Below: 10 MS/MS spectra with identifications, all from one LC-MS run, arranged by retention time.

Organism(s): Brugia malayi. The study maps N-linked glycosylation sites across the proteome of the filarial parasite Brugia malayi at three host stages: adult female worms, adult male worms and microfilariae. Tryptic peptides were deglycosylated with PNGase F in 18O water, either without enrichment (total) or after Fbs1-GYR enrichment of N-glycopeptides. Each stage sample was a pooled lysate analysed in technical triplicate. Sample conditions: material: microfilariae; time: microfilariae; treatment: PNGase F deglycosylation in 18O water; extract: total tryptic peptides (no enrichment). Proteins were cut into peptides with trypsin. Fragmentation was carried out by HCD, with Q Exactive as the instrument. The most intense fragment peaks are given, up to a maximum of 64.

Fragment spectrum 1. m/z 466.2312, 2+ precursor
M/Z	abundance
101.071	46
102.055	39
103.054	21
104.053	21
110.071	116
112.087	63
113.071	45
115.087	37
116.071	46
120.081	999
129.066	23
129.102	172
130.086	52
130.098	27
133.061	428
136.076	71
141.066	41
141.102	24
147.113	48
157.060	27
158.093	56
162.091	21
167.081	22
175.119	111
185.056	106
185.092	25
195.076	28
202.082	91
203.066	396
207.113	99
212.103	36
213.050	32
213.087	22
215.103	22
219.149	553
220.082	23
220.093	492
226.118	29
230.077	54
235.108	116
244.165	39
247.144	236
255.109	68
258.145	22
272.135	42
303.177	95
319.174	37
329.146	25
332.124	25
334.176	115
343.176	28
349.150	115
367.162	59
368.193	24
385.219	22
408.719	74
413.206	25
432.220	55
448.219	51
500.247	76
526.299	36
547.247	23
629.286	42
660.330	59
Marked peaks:
Imm-Q: 101.071
Imm-E: 102.055
Imm-R-NH3: 112.087
y1-NH3: 158.093
y1: 175.119
b2-NH3: 255.109
b2: 272.135
y2: 303.177
b3-NH3: 368.193
b3: 385.219
y6++: 408.719
y3: 432.220
b4: 500.247
y4: 547.247
b5: 629.286
y5: 660.330
Proposed peptide: DRLDEQR - 0.90
PTMs: none
Calculated mass: 930.4519 Da
Precursor neutral mass: 930.448 Da
Order not fixed by the main ion series: none

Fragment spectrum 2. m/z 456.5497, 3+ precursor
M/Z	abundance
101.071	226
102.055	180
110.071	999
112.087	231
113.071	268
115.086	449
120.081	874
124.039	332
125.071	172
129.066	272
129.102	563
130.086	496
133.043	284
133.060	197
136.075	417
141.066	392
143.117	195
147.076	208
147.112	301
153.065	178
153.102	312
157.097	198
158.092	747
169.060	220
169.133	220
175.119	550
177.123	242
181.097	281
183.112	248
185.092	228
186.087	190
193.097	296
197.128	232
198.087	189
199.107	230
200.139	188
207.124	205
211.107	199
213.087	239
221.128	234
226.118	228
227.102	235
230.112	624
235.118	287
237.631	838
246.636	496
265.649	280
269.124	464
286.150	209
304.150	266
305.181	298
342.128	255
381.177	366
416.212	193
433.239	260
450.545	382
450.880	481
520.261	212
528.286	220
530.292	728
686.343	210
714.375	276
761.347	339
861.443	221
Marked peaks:
a1: 102.055
Imm-H: 110.071
Imm-R-NH3: 112.087
y1-H2O: 129.102
y1-NH3: 130.086
Imm-C(cam): 133.043
y1: 147.112
b2-NH3: 269.124
b2: 286.150
b5++: 304.150
internal PED: 342.128
y6++: 381.177
precursor-H2O+++: 450.545
precursor-H2O+++ iso1: 450.880
b4: 520.261
y6: 761.347
Proposed peptide: ERPHSPEDC(cam)IK - 0.90
PTMs: carbamidomethylation on C9
Calculated mass: 1366.6299 Da
Precursor neutral mass: 1366.627 Da
Order not fixed by the main ion series: E1-R2, P3-H4, P6-I10

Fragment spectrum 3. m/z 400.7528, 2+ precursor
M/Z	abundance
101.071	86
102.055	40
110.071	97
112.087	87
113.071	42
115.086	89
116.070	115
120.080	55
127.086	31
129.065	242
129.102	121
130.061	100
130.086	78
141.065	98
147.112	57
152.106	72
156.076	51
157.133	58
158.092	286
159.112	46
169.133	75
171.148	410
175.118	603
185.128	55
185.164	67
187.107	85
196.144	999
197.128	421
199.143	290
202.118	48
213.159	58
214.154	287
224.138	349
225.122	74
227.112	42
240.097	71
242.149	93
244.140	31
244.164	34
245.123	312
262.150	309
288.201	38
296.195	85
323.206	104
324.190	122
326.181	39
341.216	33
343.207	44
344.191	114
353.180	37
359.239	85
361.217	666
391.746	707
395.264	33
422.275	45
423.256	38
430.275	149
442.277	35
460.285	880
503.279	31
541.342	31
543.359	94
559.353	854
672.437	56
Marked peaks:
a1: 101.071
Imm-R-NH3: 112.087
y1-NH3: 158.092
internal VS-CO: 159.112
internal VV-CO: 171.148
y1: 175.118
internal LV-CO: 185.164
internal VS: 187.107
internal VV: 199.143
internal LV: 213.159
a2: 214.154
b2-H2O: 224.138
b2-NH3: 225.122
b2: 242.149
y2-H2O: 244.140
y2-NH3: 245.123
y2: 262.150
b3-H2O: 323.206
b3-NH3: 324.190
b3: 341.216
y3-H2O: 343.207
y3-NH3: 344.191
y3: 361.217
precursor-H2O++: 391.746
b4-H2O: 422.275
b4-NH3: 423.256
y4-H2O: 442.277
y4: 460.285
y5-H2O: 541.342
y5: 559.353
y6: 672.437
Proposed peptide: QLVVVSR - 0.99
PTMs: none
Calculated mass: 799.4916 Da
Precursor neutral mass: 799.491 Da
Order not fixed by the main ion series: none

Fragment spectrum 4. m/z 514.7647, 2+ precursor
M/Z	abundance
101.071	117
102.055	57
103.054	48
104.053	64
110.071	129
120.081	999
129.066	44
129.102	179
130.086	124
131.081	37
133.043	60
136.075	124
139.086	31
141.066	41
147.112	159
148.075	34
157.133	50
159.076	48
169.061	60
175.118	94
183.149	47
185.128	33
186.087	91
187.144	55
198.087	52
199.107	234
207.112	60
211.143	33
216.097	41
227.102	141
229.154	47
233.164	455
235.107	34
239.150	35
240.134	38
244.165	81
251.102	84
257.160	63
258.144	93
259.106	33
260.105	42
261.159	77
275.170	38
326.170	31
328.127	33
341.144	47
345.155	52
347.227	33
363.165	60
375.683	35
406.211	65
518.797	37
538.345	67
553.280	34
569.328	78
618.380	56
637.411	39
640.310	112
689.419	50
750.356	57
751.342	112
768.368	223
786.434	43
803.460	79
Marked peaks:
Imm-Q: 101.071
Imm-M: 104.053
Imm-F: 120.081
y1-H2O: 129.102
y1-NH3: 130.086
y1: 147.112
internal QS-H2O: 198.087
internal SF-CO: 207.112
internal QS: 216.097
a2: 233.164
internal SF: 235.107
y2-H2O: 257.160
y2-NH3: 258.144
internal MQ: 260.105
b2: 261.159
y2: 275.170
internal QSF-H2O: 345.155
internal QSF: 363.165
y6-H2O++: 375.683
y3: 406.211
y4: 553.280
y5: 640.310
y6-H2O: 750.356
y6-NH3: 751.342
y6: 768.368
Proposed peptide: FIQSFMQK - 0.99
PTMs: none
Calculated mass: 1027.5161 Da
Precursor neutral mass: 1027.515 Da
Order not fixed by the main ion series: F1-I2

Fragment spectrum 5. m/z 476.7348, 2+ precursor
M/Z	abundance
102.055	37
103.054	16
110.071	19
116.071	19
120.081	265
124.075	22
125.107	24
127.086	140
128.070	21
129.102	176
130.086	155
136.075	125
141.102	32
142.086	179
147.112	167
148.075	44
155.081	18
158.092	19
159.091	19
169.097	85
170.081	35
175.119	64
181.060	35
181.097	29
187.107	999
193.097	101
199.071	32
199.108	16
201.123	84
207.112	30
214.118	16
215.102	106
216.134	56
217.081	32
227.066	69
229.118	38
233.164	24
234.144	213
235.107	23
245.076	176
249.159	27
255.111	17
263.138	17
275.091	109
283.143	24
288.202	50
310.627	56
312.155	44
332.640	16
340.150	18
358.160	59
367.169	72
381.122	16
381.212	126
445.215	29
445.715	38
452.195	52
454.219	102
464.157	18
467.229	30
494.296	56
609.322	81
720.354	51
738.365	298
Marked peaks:
Imm-E: 102.055
Imm-F: 120.081
y1-H2O: 129.102
y1-NH3: 130.086
y1: 147.112
a2: 187.107
internal VE-CO: 201.123
internal FS-CO: 207.112
b2: 215.102
y2-H2O: 216.134
internal ED-CO: 217.081
internal ED-H2O: 227.066
internal VE: 229.118
y2: 234.144
internal FS: 235.107
internal ED: 245.076
internal EDI-H2O: 340.150
internal EDI: 358.160
y3: 381.212
y4: 494.296
y5: 609.322
y6-H2O: 720.354
y6: 738.365
Proposed peptide: DVEDIFSK - 0.99
PTMs: none
Calculated mass: 951.4549 Da
Precursor neutral mass: 951.455 Da
Order not fixed by the main ion series: D1-V2

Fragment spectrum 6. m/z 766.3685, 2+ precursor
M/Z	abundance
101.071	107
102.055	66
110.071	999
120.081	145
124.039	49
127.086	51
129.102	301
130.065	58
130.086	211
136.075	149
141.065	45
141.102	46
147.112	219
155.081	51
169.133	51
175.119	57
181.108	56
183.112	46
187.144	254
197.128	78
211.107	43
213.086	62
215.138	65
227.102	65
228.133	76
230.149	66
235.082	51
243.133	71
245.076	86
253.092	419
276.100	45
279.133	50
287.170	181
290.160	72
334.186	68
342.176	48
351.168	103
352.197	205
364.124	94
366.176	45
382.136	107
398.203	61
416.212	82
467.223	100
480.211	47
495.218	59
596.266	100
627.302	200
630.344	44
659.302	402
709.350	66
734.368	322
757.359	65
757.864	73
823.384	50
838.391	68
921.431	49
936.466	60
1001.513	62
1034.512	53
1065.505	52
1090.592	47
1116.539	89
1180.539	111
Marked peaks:
Imm-E: 102.055
Imm-H: 110.071
y1-H2O: 129.102
y1-NH3: 130.086
y1: 147.112
a2: 187.144
b2-H2O: 197.128
b2: 215.138
y2-CH4SO: 230.149
internal EL: 243.133
internal DE: 245.076
internal HD: 253.092
y3-CH4SO: 287.170
b3-H2O: 334.186
y3: 351.168
b3: 352.197
internal HDE-H2O: 364.124
internal LHD: 366.176
internal HDE: 382.136
y4-CH4SO: 416.212
b4: 467.223
y4: 480.211
internal LHDE: 495.218
b5: 596.266
y11-CH4SO++: 627.302
y6-CH4SO: 630.344
y11++: 659.302
b6: 709.350
precursor-CH4SO++: 734.368
precursor-H2O++: 757.359
precursor-H2O++ iso1: 757.864
y7: 823.384
b7: 838.391
b8-H2O: 921.431
y8: 936.466
y9-CH4SO: 1001.513
b9-H2O: 1034.512
y9: 1065.505
y10-CH4SO: 1116.539
y10: 1180.539
Proposed peptide: TLHDELETIEGM(ox)K - 0.99
PTMs: oxidation on M12
Calculated mass: 1530.7236 Da
Precursor neutral mass: 1530.722 Da
Order not fixed by the main ion series: T1-L2, T8-I9, G11-M12

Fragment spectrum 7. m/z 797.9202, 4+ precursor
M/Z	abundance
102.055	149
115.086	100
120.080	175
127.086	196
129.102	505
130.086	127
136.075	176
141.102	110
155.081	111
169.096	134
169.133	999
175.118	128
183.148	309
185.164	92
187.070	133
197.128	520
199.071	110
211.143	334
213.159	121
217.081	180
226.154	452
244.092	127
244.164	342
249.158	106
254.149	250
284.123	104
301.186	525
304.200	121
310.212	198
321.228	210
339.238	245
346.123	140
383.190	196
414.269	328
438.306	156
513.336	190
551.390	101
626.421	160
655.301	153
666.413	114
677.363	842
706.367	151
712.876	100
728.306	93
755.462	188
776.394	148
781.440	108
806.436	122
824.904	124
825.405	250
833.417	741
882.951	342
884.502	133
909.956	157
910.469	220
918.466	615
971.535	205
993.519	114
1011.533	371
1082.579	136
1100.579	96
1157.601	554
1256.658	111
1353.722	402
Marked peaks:
Imm-E: 102.055
internal GP-CO: 127.086
y1-H2O: 129.102
y1-NH3: 130.086
internal AP-CO: 141.102
internal GP: 155.081
internal AP: 169.096
internal PV-CO: 169.133
internal IV-CO: 185.164
internal AD: 187.070
internal PV: 197.128
internal ES-H2O: 199.071
b4-NH3++: 211.143
internal IV: 213.159
internal ES: 217.081
b2: 226.154
internal EN: 244.092
y2: 244.164
internal PVG: 254.149
y3: 301.186
internal PIV: 310.212
b3-H2O: 321.228
b3: 339.238
internal DET: 346.123
internal PVGE: 383.190
y4: 414.269
b4: 438.306
y5: 513.336
b5: 551.390
y6: 626.421
internal PKADEN: 655.301
b6: 666.413
y13++: 677.363
y14++: 712.876
y7: 755.462
b14++: 776.394
b7: 781.440
b15-NH3++: 824.904
b15++: 833.417
b16++: 882.951
y8: 884.502
b17-NH3++: 909.956
b17++: 918.466
y9: 971.535
b9-H2O: 993.519
b9: 1011.533
y10: 1100.579
y11: 1157.601
y12: 1256.658
y13: 1353.722
Proposed peptide: KPIVLDDETPKADENVAPVGESEELVLGPK - 0.99
PTMs: none
Calculated mass: 3187.6500 Da
Precursor neutral mass: 3187.652 Da
Order not fixed by the main ion series: K1-P2, E8-T9, P10-E14, P29-K30

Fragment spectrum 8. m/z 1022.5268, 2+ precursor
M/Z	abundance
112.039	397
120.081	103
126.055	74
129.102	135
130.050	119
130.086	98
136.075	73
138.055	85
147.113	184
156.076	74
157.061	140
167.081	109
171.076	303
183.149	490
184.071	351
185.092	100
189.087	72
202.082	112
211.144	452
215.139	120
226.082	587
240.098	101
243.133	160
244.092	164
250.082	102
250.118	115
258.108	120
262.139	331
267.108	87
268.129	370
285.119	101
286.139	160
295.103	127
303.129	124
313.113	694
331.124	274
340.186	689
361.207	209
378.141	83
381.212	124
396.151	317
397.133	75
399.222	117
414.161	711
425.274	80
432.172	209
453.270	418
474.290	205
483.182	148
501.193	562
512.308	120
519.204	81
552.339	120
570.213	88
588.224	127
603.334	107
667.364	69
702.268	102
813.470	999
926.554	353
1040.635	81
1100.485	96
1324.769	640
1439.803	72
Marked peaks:
y1-H2O: 129.102
b1: 130.050
y1-NH3: 130.086
y1: 147.113
internal PS-H2O: 167.081
internal ST-H2O: 171.076
internal LP-CO: 183.149
internal NS-H2O: 184.071
internal PS: 185.092
internal ST: 189.087
internal NS: 202.082
internal LP: 211.144
internal TL: 215.139
b2-H2O: 226.082
internal LE: 243.133
b2: 244.092
y2: 262.139
internal PST-H2O: 268.129
internal PST: 286.139
a3: 303.129
b3-H2O: 313.113
b3: 331.124
internal PLE: 340.186
y3: 361.207
internal PSTL: 399.222
b4-H2O: 414.161
internal TLLP: 425.274
b4: 432.172
internal LPLE: 453.270
y4: 474.290
b5-H2O: 501.193
internal PSTLL: 512.308
b5: 519.204
internal PLELV: 552.339
b6-H2O: 588.224
y5: 603.334
internal PLELVD: 667.364
b7-H2O: 702.268
y7: 813.470
y8: 926.554
b11-H2O: 1100.485
y12: 1324.769
Proposed peptide: (ac)-SNSTSSNPSTLLPLELVDK - 0.99
PTMs: acetylation on the N-terminus
Calculated mass: 2043.0372 Da
Precursor neutral mass: 2043.039 Da
Order not fixed by the main ion series: S6-N7, P8-L11, P13-L14

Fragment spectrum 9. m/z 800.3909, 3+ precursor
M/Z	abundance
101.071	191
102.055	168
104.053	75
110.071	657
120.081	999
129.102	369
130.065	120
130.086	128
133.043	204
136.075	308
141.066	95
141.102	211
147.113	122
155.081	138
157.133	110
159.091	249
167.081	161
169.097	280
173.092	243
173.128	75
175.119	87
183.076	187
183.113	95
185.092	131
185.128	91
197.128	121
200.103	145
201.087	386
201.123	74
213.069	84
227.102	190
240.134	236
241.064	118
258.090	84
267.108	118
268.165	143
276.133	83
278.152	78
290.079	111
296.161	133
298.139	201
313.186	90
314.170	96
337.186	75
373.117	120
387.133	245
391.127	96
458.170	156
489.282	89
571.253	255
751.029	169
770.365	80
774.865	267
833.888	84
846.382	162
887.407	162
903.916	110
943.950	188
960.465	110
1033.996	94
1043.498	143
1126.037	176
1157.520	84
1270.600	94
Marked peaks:
Imm-Q: 101.071
a1: 102.055
Imm-H: 110.071
y1-H2O: 129.102
y1-NH3: 130.086
Imm-C(cam): 133.043
y1: 147.113
Imm-W: 159.091
a2: 173.092
b2-H2O: 183.076
b2: 201.087
b3-H2O: 296.161
internal IAQ: 313.186
b3: 314.170
internal C(cam)ET-H2O: 373.117
internal C(cam)ET: 391.127
y4: 489.282
y15++: 887.407
y16++: 943.950
y18++: 1043.498
y10: 1157.520
y11: 1270.600
Proposed peptide: EAIAQLC(cam)ETILDEGTEHWGVK - 0.90
PTMs: carbamidomethylation on C7
Calculated mass: 2398.1475 Da
Precursor neutral mass: 2398.151 Da
Order not fixed by the main ion series: E1-A2, A4-Q5, C7-I10, D12-H17, W18-V20

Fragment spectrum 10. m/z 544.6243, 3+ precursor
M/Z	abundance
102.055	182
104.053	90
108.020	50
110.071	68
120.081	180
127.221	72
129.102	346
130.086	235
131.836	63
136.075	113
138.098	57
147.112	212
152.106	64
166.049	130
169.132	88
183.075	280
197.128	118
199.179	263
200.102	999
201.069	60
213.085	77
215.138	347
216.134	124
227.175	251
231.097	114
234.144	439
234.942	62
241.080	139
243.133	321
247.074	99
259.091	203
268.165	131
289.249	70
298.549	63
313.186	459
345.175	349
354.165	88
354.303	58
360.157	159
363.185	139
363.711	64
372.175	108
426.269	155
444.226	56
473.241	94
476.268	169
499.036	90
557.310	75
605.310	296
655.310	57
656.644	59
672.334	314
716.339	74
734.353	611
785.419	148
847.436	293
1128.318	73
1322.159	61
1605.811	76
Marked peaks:
Imm-E: 102.055
Imm-M: 104.053
y1-H2O: 129.102
y1-NH3: 130.086
y1: 147.112
b2-NH3: 183.075
internal II-CO: 199.179
b2: 200.102
internal LE-CO: 215.138
y2-H2O: 216.134
internal II: 227.175
internal EE-CO: 231.097
y2: 234.144
internal EE-H2O: 241.080
internal LE: 243.133
internal MD: 247.074
internal EE: 259.091
b3: 313.186
y3-H2O: 345.175
internal LEE-H2O: 354.165
internal IMD: 360.157
y3: 363.185
internal LEE: 372.175
b4: 426.269
internal IIMD: 473.241
y4: 476.268
b5: 557.310
y5: 605.310
b6-NH3: 655.310
b6: 672.334
y6-H2O: 716.339
y6: 734.353
b7: 785.419
y7: 847.436
Proposed peptide: AQIIMDILEELESK - 0.99
PTMs: none
Calculated mass: 1630.8488 Da
Precursor neutral mass: 1630.851 Da
Order not fixed by the main ion series: A1-Q2